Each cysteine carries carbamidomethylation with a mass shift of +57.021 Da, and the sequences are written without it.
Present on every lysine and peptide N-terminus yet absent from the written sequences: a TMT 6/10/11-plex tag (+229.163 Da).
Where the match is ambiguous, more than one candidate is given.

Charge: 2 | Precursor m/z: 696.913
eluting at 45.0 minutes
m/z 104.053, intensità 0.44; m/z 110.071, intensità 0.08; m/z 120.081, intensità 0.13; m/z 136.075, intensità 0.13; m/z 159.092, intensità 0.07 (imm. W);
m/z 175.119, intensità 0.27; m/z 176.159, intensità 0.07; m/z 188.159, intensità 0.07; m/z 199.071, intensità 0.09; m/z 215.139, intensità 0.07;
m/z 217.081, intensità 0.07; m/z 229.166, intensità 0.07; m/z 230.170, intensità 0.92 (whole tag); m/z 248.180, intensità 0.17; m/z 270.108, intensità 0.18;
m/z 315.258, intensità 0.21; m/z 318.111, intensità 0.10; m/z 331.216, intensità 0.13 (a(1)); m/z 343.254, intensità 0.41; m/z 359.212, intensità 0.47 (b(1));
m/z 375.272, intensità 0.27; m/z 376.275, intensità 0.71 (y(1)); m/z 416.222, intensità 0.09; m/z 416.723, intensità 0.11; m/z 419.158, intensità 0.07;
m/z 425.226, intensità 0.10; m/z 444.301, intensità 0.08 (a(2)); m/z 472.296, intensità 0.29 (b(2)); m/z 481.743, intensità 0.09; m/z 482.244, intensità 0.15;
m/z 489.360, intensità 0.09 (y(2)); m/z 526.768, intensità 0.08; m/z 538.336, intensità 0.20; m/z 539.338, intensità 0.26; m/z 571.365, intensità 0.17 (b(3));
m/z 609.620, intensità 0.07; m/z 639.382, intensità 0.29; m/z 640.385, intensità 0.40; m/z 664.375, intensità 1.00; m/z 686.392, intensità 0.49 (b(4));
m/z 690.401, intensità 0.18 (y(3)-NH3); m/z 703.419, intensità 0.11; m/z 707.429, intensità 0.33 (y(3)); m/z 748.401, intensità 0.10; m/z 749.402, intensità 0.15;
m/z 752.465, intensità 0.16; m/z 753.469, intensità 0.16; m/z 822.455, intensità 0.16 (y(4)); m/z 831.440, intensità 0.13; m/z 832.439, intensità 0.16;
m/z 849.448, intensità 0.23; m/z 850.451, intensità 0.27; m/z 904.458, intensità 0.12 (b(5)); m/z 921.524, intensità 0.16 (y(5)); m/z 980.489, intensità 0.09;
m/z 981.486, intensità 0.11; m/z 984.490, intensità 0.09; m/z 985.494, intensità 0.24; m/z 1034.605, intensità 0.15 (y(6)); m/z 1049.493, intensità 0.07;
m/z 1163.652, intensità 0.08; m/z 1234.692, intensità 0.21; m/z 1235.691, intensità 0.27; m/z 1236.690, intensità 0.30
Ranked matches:
1) EIVDW(+31.99)IK (probable, 90%)
Chemical formula: C59[13C]8H107N11[15N]2O18 | Calculated monoisotopic mass: 1391.8066 Da | Matched intensity: 34% | Cleavages seen: 6 of 6 | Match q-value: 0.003 | Protein match: Electron transfer flavoprotein subunit beta (DQK91_00990, A0A6P1ZL71) | Organism: Oceanidesulfovibrio marinus | Order not shown by the fragments: none

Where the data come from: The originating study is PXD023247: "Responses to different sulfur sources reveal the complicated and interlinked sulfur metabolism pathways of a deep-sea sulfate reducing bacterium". The origin of the sample is Oceanidesulfovibrio marinus. Sample details: run type: fraction series; strain: CS1; material: cells. Proteolysis was carried out with trypsin. Fragmentation was carried out by HCD, with Q Exactive Plus as the instrument.